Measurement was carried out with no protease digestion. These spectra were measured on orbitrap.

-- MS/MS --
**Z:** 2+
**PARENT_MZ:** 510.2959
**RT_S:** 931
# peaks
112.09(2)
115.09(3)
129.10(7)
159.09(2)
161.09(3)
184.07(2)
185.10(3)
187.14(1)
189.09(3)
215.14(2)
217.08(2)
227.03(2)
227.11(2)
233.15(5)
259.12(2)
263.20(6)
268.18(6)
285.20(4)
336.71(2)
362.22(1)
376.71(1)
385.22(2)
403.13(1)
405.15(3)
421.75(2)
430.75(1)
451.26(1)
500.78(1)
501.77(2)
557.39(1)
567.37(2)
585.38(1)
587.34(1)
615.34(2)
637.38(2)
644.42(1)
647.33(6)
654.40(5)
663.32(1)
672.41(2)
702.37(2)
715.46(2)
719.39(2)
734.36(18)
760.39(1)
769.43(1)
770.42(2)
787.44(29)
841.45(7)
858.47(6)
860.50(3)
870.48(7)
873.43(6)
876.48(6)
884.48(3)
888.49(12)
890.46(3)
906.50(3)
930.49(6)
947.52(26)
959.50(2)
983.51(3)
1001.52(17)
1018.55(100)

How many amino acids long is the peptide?
9 residues long.

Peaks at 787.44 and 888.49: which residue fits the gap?
A gap of 101.05 fits threonine (T), residue mass 101.05.

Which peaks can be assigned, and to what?
ion	m/z
y2 +TL	233.15
b2 +KR	285.20
b5 +KAT	585.38
b6 +S	672.41
b6++	336.71
b7 +D	787.44
b8 +T	888.49
y2-H2O	215.14
b2-NH3	268.18
b5-H2O	567.37
b6-H2O	654.40
b7-H2O	769.43
b7-NH3	770.42
b7-H2O++	385.22
b8-H2O	870.48
a5	557.39
a6	644.42
a8	860.50
imm. R-NH3	112.09

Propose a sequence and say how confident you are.
1. KRKATSDTL, 0.99
Likely co-fragmented peptide: KRSGWSRAA, 2+, precursor 509.78. Ions: y2 161.09, b5 615.34, y6 647.33, b6 702.37, y7 734.36, b7 858.47, y8 890.46